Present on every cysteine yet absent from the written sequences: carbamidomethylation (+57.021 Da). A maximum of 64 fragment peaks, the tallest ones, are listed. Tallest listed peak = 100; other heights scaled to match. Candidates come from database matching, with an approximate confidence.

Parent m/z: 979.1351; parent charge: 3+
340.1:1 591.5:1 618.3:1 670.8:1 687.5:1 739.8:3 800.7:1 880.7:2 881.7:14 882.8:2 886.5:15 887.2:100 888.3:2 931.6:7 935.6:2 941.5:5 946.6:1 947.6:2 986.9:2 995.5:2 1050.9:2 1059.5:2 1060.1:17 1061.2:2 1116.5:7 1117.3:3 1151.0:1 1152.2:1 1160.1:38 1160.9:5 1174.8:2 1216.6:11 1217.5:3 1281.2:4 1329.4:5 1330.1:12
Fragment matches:
618.3,b5+
739.8,y12++
881.7,y15++
886.5,y23+++
1116.5,y19++
1216.6,y21++
1329.4,y23++
Sequence: DYPEISIEQVGQVVQCDVHYGLVCK
Certainty: 90%
Close rivals: n/a
Mods: only the fixed ones
Elemental formula: C128H199N33O42S2
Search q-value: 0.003
From protein: VWFD domain-containing protein (MUC5ACL, A0A8V0ZTK4)
Taxon: Gallus gallus
Neutral mass: 2934.383 Da
Termini: one end was not made by the enzyme

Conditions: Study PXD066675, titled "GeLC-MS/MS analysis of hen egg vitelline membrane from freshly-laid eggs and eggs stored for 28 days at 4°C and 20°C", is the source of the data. Source species: Gallus gallus. The sample: strain: Lohmann Tradition laying hens; material: egg vitelline membrane; time: 28 days storage; treatment: storage at 20 °C. Protease for the digest: trypsin. Measured on LTQ Orbitrap Velos. Low-resolution MS/MS; allow 0.5 m/z on fragment masses.